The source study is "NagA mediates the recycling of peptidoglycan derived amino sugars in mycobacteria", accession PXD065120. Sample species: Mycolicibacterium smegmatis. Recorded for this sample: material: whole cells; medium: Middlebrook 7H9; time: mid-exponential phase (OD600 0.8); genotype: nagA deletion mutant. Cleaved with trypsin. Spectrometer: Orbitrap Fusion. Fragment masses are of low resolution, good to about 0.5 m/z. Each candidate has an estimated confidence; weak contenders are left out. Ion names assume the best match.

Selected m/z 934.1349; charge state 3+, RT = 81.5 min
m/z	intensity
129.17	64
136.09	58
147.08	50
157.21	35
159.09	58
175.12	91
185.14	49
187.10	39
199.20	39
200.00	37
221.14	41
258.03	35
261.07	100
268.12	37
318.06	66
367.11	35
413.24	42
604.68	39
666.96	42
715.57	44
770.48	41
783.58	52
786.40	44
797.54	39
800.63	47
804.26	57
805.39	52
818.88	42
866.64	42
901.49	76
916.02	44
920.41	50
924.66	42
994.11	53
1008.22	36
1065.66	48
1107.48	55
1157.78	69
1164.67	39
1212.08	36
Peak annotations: y(1) = 147.08, y(2) = 261.07, y(6) = 715.57, y(7) = 786.40, y(10) = 1065.66, b(15)^2 = 797.54, b(20)^2 = 1008.22, b(23)^2 = 1157.78, Y immonium = 136.09
First choice: VPTSYPFRDGETDGAAAAAHALDLINK
Match probability: 90%
Runners-up: none
PTMs: none | Calculated monoisotopic mass: 2799.3828 Da | Mass error: +0.0 ppm | Matched intensity: 25% | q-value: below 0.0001 | Precursor neutral mass: 2799.383 Da